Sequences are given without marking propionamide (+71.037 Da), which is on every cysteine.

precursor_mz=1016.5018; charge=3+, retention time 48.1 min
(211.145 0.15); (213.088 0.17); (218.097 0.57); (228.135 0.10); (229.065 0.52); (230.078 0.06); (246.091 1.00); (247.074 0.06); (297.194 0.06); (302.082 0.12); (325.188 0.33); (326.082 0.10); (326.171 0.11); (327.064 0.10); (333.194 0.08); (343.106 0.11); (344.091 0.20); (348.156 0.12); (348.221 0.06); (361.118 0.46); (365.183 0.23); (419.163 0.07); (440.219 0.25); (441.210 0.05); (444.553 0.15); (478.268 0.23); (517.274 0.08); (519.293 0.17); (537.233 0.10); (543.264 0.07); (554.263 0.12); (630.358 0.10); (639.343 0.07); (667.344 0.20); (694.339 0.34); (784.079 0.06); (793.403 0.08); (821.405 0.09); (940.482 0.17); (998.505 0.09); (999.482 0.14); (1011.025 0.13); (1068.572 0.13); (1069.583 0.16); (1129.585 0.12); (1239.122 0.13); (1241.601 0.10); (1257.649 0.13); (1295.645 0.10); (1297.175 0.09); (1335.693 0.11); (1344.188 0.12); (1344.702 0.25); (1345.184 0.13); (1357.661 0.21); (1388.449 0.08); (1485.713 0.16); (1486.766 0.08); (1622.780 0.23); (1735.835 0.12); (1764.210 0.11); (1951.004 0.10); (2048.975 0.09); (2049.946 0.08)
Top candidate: NMDPLNDNIATLLHQSSDKFVSELW[+31.9898]K
Probability: 90%
Other candidates: none
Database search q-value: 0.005; Protein: Myosin-9 (MYH9, P35579); Location: 588-613; Neutral mass: 3046.484 Da
Labelled peaks: y2 at 365.183, y3 at 478.268, y5 at 694.339, y6 at 793.403, y7 at 940.482, y8 at 1068.572, y11 at 1357.661, y12 at 1485.713, y13 at 1622.780, y17++ at 1011.025, y21++ at 1239.122, y22++ at 1295.645, y23++ at 1344.188, b2 at 246.091, b3 at 361.118, y2-NH3 at 348.156, y23-NH3++ at 1335.693, b2-NH3 at 229.065, b3-H2O at 343.106, b3-NH3 at 344.091, a2 at 218.097, int. PL at 211.145, int. DP at 213.088, int. LN at 228.135, int. ND at 230.078, int. MD at 247.074, int. PLN at 325.188, int. DPL at 326.171, int. PLNDNI at 667.344, y8 isotope at 1069.583

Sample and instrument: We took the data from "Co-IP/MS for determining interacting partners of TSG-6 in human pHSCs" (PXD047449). Source organism: Homo sapiens. Recorded for this sample: material: primary hepatic stellate cells; treatment: vehicle (PBS); time: 1 h; extract: anti-His tag co-immunoprecipitation. The protease here was trypsin. Instrument: Orbitrap Fusion, HCD.